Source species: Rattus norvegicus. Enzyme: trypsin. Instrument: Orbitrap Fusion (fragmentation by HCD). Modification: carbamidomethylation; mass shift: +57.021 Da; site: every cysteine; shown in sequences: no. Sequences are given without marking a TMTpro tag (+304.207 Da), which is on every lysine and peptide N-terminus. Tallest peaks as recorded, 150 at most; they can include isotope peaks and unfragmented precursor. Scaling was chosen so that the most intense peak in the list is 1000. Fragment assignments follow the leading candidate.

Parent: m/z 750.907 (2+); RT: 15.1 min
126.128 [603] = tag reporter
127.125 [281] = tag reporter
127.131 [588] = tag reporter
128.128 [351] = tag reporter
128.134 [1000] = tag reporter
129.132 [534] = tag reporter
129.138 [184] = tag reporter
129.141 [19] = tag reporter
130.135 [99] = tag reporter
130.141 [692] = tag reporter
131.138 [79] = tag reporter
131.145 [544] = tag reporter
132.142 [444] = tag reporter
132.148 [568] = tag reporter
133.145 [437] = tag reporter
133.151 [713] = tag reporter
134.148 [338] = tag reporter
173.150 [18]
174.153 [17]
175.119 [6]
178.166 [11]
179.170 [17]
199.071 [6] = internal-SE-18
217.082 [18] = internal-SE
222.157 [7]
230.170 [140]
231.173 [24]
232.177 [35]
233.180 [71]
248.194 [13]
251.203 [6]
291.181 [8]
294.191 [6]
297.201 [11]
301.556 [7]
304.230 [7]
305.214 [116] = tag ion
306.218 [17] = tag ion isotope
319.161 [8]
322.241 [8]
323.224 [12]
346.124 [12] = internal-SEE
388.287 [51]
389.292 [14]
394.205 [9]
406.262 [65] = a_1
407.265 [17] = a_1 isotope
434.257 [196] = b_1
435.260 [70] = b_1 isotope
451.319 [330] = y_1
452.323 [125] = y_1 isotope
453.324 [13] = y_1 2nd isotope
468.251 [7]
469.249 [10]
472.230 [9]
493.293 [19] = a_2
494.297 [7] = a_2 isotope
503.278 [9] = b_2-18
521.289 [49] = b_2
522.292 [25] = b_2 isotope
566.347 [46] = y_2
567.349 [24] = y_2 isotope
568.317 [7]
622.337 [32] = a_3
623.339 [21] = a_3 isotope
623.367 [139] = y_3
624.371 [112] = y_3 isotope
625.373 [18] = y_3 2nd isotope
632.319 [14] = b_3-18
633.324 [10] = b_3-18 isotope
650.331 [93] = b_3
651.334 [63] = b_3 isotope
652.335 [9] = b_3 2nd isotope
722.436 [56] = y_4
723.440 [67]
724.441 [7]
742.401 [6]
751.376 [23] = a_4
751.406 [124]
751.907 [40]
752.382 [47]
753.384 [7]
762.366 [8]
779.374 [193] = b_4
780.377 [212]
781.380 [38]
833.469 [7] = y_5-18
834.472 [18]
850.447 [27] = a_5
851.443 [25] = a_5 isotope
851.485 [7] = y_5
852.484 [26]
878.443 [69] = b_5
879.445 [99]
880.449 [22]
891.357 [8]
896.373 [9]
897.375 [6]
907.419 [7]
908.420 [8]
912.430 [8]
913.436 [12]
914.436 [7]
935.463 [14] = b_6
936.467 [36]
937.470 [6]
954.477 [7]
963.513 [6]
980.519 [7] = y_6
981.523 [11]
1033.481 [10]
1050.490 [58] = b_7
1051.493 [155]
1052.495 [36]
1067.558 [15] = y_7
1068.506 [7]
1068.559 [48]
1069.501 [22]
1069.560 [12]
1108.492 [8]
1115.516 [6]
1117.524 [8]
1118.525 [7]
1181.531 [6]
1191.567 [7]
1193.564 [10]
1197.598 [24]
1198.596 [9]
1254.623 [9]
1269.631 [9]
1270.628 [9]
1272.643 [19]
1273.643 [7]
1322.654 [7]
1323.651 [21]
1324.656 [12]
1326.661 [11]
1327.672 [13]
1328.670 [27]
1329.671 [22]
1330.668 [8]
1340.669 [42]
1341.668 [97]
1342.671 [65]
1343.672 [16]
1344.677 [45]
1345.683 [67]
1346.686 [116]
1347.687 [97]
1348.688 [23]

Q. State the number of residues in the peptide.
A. It has 8 residues.

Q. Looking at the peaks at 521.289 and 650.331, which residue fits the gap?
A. Delta = 129.042; match: glutamate (E) (residue mass 129.043).

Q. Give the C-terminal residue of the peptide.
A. K, lysine.

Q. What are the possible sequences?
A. {"ESEEVGDK": "99%"}

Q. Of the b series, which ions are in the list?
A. b1, b2, b3, b4, b5, b6 and b7.

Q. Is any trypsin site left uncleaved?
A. Missed cleavages: none.

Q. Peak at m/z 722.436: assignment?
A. The peak at m/z 722.436 is assigned to y_4, which represents the last 4 residues (VGDK), charge 1+.